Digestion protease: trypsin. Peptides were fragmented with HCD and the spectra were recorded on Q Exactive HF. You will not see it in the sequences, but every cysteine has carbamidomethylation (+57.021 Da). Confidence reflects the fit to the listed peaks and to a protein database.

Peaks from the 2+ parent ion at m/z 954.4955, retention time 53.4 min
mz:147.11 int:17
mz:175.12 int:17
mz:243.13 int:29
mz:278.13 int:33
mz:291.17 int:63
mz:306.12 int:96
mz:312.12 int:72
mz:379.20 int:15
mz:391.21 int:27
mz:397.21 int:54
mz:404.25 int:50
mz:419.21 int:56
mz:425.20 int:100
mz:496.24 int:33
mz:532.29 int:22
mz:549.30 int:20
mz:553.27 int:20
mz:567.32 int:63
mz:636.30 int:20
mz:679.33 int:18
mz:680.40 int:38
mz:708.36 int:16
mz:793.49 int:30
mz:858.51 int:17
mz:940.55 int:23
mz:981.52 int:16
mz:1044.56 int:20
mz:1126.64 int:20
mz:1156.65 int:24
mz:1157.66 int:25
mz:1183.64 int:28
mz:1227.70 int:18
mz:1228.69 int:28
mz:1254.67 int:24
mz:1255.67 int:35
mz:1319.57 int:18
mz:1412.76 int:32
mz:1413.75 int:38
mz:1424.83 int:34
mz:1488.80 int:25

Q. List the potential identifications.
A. [Gln->pyro-Glu]-QAELAGTADQFILYLGSK
Match confidence: very strong

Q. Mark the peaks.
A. y1 147.11 | EL internal 243.13 | y3 291.17 | b3 312.12 | a4 397.21 | y4 404.25 | b4 425.20 | b5 496.24 | y5-H2O 549.30 | b6 553.27 | y5 567.32 | b7-H2O 636.30 | y6 680.40 | y7 793.49 | y8 940.55 | y10 1183.64 | y11 1254.67 | y11 M+1 1255.67 | y13 1412.76

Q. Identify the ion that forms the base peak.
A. m/z 425.20 corresponds to b4, i.e. the first 4 residues (QAEL), charge 1+.